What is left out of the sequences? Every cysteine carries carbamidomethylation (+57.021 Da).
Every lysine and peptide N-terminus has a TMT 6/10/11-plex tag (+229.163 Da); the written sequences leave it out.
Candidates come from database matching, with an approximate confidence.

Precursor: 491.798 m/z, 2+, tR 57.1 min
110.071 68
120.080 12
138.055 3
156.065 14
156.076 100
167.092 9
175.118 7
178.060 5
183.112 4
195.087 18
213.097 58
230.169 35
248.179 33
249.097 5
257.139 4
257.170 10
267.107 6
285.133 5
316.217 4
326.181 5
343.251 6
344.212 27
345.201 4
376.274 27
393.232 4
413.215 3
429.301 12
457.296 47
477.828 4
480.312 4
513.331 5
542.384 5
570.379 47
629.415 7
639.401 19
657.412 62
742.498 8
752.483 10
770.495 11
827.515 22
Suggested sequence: NLLSLGH [secure, 99%]
Modified residues: only the fixed ones | Calculated mass: 981.5810 Da | Backbone bonds with an ion: 6 of 6 | Neutral mass: 981.581 Da | Cleavage: one end was not made by the enzyme | Stretches of unproven order: none
Fragment ions: 156.076 is y1, 213.097 is y2, 326.181 is y3, 413.215 is y4, 344.212 is b1, 457.296 is b2, 570.379 is b3, 657.412 is b4, 770.495 is b5, 827.515 is b6, 195.087 is y2-H2O, 639.401 is b4-H2O, 752.483 is b5-H2O, 316.217 is a1, 429.301 is a2, 542.384 is a3, 629.415 is a4, 742.498 is a5, 110.071 is imm(H), 230.169 is whole tag

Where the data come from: Organisms in this study: Homo sapiens and Mus musculus. Experimental condition: method: TMT isobaric labelling, high pH reversed-phase fractionation, nanoLC-MS/MS DDA; fraction: fraction 3. The protease here was trypsin. Fragmentation type: HCD.